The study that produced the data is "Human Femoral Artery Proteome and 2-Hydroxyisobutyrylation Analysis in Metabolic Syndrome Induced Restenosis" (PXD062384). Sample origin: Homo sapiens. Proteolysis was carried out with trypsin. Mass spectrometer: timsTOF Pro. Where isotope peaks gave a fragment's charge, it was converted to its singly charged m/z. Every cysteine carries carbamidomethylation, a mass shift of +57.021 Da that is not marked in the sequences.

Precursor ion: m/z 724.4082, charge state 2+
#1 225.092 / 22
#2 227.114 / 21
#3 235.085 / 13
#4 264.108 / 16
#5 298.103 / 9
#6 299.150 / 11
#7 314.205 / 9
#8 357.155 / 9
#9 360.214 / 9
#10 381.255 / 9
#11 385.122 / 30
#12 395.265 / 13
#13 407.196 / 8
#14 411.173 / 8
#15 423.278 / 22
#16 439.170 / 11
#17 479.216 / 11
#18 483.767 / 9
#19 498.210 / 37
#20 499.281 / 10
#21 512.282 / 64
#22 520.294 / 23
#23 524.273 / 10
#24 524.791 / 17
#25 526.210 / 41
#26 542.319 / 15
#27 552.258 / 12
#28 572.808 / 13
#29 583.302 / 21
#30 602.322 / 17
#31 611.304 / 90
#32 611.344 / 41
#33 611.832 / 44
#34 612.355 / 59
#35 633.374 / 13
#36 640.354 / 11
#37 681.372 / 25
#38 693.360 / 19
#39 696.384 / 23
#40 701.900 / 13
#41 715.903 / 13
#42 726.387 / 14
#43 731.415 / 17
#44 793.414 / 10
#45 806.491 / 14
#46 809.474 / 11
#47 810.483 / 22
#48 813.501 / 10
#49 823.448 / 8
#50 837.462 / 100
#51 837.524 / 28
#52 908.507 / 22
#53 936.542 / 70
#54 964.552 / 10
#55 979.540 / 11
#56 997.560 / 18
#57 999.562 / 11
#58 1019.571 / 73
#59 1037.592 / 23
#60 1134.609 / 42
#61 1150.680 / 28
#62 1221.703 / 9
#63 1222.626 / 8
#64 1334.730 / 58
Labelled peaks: y2 (227.11) | b3 (314.21) | y9^2 (499.28) | y5 (512.28) | a5 (583.30) | y11-H2O^2 (602.32) | b5 (611.30) | y6 (611.34) | precursor-NH3^2 (715.90) | a7 (809.47) | b7 (837.46) | y8 (837.52) | b8 (936.54) | y9-H2O (979.54) | y9 (997.56) | b9-H2O (1019.57) | b9 (1037.59) | y10 (1134.61) | b10 (1150.68) | b11 (1221.70) | y12 (1334.73)
Call: LLSHCLLVTLAAH
ID confidence: near certain, 99%
Competing matches: none close
Elemental formula: C65H110N18O17S
Monoisotopic mass: 1446.8017 Da
Precursor mass error: +0.1 ppm
Matched intensity: 51%
Bond coverage: 9 of 12
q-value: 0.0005
From protein: Hemoglobin subunit alpha (HBA1, P69905)
Precursor neutral mass: 1446.802 Da
Cleavage: one end was not made by the enzyme